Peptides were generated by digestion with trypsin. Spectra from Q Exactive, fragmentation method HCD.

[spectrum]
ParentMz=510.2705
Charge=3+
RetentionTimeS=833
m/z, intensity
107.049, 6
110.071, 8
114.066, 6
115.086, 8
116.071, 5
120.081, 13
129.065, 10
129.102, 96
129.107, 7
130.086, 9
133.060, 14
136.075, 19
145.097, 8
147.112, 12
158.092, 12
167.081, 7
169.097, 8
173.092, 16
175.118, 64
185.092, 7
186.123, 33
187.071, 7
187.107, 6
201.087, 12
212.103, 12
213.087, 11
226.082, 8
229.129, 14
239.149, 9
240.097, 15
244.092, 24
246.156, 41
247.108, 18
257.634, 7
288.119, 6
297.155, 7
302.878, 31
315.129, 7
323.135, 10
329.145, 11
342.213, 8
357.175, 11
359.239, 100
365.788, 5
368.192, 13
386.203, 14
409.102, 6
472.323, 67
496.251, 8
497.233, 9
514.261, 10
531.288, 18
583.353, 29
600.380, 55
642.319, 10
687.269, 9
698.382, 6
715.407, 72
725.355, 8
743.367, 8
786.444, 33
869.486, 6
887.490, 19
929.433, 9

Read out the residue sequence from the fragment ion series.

A precursor at m/z 510.2705 with charge 3+ means a neutral mass of 1527.790 Da.

Series: y; read from: C-terminus; start: water plus a proton (19.018):
y1 175.118: +156.100 = R
y2 246.156: +71.038 = A
y3 359.239: +113.083 = L/I
y4 472.323: +113.084 = L/I
y5 600.380: +128.057 = Q
y6 715.407: +115.027 = D
y7 786.444: +71.037 = A
y8 887.490: +101.046 = T
Delta (MH+ - last y): 641.31 = an unresolved gap

With a proton (1.007) as the starting point, the b ladder from the N-terminus reads:
b2 186.123: +185.116 = a mass that would fit G + K
b4 386.203: +200.080 = a mass that would fit A + E
b5 514.261: +128.058 = Q
b6 642.319: +128.058 = Q
b7 743.367: +101.048 = T
b(n) 929.433: +186.066 = a mass that would fit W, or A + D, or E + G

The steps fix (185.116 Da)(200.080 Da)QQTADQLLAR, where a mass stands for residues that they leave open. Any L could be I.

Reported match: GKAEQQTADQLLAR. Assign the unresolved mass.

GK accounts for the 185.116 gap (calc. 185.116).
AE accounts for the 200.080 gap (calc. 200.080).
Calculated mass 1527.801 Da; observed 1527.790 Da.

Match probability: 0.90
Assigned peaks:
- b3-H2O²⁺, 120.081
- int(TA-CO), 145.097
- y1-NH3, 158.092
- b2-NH3, 169.097
- int(TA), 173.092
- y1, 175.118
- b4-NH3²⁺, 185.092
- b2, 186.123
- int(AD), 187.071
- int(AE), 201.087
- y2-NH3, 229.129
- b3-H2O, 239.149
- int(DQ), 244.092
- y2, 246.156
- b5²⁺, 257.634
- int(TAD), 288.119
- int(ADQ), 315.129
- int(AEQ), 329.145
- y3-NH3, 342.213
- int(DQL), 357.175
- y3, 359.239
- b4-H2O, 368.192
- b4, 386.203
- y4, 472.323
- b5-H2O, 496.251
- b5-NH3, 497.233
- b5, 514.261
- y5-NH3, 583.353
- y5, 600.380
- b6, 642.319
- y6-NH3, 698.382
- y6, 715.407
- b7-H2O, 725.355
- b7, 743.367
- y7, 786.444
- y8-H2O, 869.486
- y8, 887.490
- b9, 929.433